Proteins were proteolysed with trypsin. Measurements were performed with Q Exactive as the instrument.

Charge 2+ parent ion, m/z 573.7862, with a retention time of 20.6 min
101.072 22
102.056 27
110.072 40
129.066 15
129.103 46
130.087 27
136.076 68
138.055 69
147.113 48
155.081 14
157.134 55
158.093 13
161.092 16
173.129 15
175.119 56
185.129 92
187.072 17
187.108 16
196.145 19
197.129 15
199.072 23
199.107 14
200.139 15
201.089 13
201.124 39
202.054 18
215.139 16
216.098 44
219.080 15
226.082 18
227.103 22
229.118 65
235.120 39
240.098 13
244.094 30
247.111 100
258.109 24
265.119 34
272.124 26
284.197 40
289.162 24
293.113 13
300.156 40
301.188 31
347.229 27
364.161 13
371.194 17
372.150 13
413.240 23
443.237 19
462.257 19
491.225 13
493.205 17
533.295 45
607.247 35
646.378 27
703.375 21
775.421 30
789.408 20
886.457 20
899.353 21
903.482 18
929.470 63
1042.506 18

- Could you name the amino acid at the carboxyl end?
  Lysine, K.

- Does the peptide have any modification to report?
  No reportable modification.

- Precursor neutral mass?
  First m/z − 1.00728, then × 2: 1145.558 Da.

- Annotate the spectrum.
  101.072 imm. Q
102.056 imm. E
129.103 y1-H2O
130.087 y1-NH3
147.113 y1
216.098 a2
226.082 b2-H2O
244.094 b2
300.156 IAD internal
347.229 y3
371.194 QEI internal
372.150 b3
443.237 y8-H2O++
462.257 y4
533.295 y5
646.378 y6
775.421 y7
886.457 y8-NH3
903.482 y8

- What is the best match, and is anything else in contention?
  NEQEIADTVK, firm, 99%

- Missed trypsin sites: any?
  None were missed.

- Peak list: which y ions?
  y1, y3, y4, y5, y6, y7 and y8.

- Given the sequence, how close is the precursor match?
  The error is +1.2 ppm relative to the theoretical m/z of 573.7855.

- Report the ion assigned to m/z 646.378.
  The identity of the m/z 646.378 peak is y6: the last 6 residues (IADTVK), charge 1+.